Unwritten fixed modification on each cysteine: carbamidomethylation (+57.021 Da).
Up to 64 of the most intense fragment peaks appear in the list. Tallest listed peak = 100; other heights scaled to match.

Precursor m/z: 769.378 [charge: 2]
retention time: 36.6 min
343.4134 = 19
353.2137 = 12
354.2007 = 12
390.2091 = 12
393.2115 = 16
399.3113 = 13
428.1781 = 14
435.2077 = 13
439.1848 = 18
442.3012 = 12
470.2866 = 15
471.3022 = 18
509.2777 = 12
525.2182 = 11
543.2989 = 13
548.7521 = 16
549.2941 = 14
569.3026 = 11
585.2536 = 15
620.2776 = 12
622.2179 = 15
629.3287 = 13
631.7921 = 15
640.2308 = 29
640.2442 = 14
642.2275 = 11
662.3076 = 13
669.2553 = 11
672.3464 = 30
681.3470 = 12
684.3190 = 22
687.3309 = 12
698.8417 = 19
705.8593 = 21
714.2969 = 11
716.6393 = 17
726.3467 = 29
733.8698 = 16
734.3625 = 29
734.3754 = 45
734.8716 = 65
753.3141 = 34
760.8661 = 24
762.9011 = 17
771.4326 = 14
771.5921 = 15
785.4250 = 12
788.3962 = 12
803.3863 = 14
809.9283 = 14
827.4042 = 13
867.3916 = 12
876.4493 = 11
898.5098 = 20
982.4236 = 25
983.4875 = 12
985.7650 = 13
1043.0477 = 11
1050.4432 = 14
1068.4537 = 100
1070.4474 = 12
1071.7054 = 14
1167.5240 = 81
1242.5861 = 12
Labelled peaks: y5 at 640.2308, y6 +I at 753.3141, y9 +SDL at 1068.4537, y10 +V at 1167.5240, b4 at 470.2866, b6 +SD at 672.3464, b7 +L at 785.4250, b7^2 at 393.2115, b8 +I at 898.5098, y5-H2O at 622.2179, y9-H2O at 1050.4432, y11-H2O^2 at 631.7921, b3-H2O at 353.2137, b3-NH3 at 354.2007, b11-H2O at 1242.5861, parent-NH3^2 at 760.8661
Proposed peptides:
1) KEIVSDLIDSCMK	99%
PTMs: only the fixed ones
Formula: C64H112N16O23S2
Measured neutral mass: 1536.741 Da
Peptide ends: one end was not made by the enzyme
Order taken from the database: K1-I3, S5-D6, D9-K13

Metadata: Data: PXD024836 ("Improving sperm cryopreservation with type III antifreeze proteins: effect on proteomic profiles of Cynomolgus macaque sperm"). Sample details: organism: Macaca fascicularis; material: sperm. The peptides result from digestion with trypsin. The data come from timsTOF Pro.